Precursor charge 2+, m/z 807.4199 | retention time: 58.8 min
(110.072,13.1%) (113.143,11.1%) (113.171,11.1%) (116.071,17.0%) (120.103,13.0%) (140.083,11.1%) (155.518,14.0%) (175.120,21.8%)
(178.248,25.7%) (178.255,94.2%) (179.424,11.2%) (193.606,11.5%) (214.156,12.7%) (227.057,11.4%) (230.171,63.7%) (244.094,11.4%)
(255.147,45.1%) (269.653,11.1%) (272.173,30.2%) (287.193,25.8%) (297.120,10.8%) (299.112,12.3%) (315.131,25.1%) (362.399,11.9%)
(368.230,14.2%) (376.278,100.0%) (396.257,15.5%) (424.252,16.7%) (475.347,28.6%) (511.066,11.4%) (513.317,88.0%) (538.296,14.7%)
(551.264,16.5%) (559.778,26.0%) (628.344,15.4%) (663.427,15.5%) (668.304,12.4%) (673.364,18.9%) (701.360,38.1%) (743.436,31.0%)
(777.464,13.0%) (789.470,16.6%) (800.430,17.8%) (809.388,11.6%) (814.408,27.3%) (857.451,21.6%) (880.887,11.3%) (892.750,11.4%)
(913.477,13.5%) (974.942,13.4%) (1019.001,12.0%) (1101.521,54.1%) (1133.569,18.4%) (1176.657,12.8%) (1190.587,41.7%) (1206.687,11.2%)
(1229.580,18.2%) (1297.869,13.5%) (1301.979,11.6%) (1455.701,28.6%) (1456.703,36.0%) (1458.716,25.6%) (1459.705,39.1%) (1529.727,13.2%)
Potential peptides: {"(+229.16)-GHGGYVGEDQIPR": "99%"}
Precursor error: +5.7 ppm
Explained intensity: 44%
Backbone bonds with an ion: 12 of 12
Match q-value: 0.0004
Taxon: Desulfitobacterium hafniense
Stretches of unproven order: none
Assigned peaks:
(110.072,13.1%) [immonium H] (113.143,11.1%) [?] (113.171,11.1%) [?] (116.071,17.0%) [?] (120.103,13.0%) [?] (140.083,11.1%) [?] (155.518,14.0%) [?] (175.120,21.8%) [y1]
(178.248,25.7%) [?] (178.255,94.2%) [?] (179.424,11.2%) [?] (193.606,11.5%) [?] (214.156,12.7%) [?] (227.057,11.4%) [?] (230.171,63.7%) [tag ion] (244.094,11.4%) [?]
(255.147,45.1%) [y2-NH3] (269.653,11.1%) [?] (272.173,30.2%) [y2] (287.193,25.8%) [b1] (297.120,10.8%) [?] (299.112,12.3%) [?] (315.131,25.1%) [?] (362.399,11.9%) [?]
(368.230,14.2%) [y3-NH3] (376.278,100.0%) [?] (396.257,15.5%) [a2] (424.252,16.7%) [b2] (475.347,28.6%) [?] (511.066,11.4%) [?] (513.317,88.0%) [y4] (538.296,14.7%) [b4]
(551.264,16.5%) [b9++] (559.778,26.0%) [?] (628.344,15.4%) [y5] (663.427,15.5%) [?] (668.304,12.4%) [?] (673.364,18.9%) [a5] (701.360,38.1%) [b5] (743.436,31.0%) [?]
(777.464,13.0%) [?] (789.470,16.6%) [?] (800.430,17.8%) [b6] (809.388,11.6%) [?] (814.408,27.3%) [y7] (857.451,21.6%) [b7] (880.887,11.3%) [?] (892.750,11.4%) [?]
(913.477,13.5%) [y8] (974.942,13.4%) [?] (1019.001,12.0%) [?] (1101.521,54.1%) [b9] (1133.569,18.4%) [y10] (1176.657,12.8%) [?] (1190.587,41.7%) [y11] (1206.687,11.2%) [?]
(1229.580,18.2%) [b10] (1297.869,13.5%) [?] (1301.979,11.6%) [?] (1455.701,28.6%) [?] (1456.703,36.0%) [?] (1458.716,25.6%) [?] (1459.705,39.1%) [?] (1529.727,13.2%) [?]

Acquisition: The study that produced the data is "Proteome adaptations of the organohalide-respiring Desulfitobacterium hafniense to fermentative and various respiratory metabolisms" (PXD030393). The sample derives from Desulfitobacterium hafniense DCB-2. The sample: strain: DCB-2; material: cells; extract: OFF-Gel peptide fraction; fraction: 04. The digest was prepared with trypsin. Data were collected with HCD fragmentation on Orbitrap Fusion Lumos.